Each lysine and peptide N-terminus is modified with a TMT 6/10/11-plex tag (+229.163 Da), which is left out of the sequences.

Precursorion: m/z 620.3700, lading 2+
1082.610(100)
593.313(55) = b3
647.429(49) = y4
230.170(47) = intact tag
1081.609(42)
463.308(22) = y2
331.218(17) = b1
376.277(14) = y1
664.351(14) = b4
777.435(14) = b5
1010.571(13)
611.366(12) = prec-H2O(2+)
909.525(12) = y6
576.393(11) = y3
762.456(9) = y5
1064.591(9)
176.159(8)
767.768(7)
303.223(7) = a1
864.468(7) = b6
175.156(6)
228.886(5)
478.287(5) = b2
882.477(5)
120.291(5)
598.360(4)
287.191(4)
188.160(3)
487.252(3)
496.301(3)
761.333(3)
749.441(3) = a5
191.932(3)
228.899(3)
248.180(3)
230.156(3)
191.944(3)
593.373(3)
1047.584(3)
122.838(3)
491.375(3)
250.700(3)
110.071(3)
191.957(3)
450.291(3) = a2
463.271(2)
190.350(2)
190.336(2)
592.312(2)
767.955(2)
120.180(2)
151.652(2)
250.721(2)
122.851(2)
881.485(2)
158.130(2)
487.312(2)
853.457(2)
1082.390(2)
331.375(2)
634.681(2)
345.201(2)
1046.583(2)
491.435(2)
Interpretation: TFDALSK
Confidence: 0.99
Could also be: none
Modified residues: only the fixed ones; Chemical formula: C51[13C]8H96N10[15N]2O16; Mass error: -1.8 ppm; Backbone bonds with an ion: 6 of 6; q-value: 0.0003; Protein's organism: Lacticaseibacillus rhamnosus; Neutral mass: 1238.725 Da; Order not fixed by the main ion series: none

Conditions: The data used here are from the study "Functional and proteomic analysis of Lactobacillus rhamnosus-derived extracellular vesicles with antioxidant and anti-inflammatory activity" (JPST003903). The origin of the sample is Lacticaseibacillus rhamnosus. Recorded for this sample: strain: BS-Pro-8 (KCTC 15876BP); material: bacterial vesicles (extracellular vesicles and cell-derived vesicles, pooled); method: TMT 6-plex, nano-LC C18, Orbitrap Exploris 480; tmt channels: extracellular vesicles and cell-derived vesicles. Protease for the digest: trypsin. Fragmented by HCD.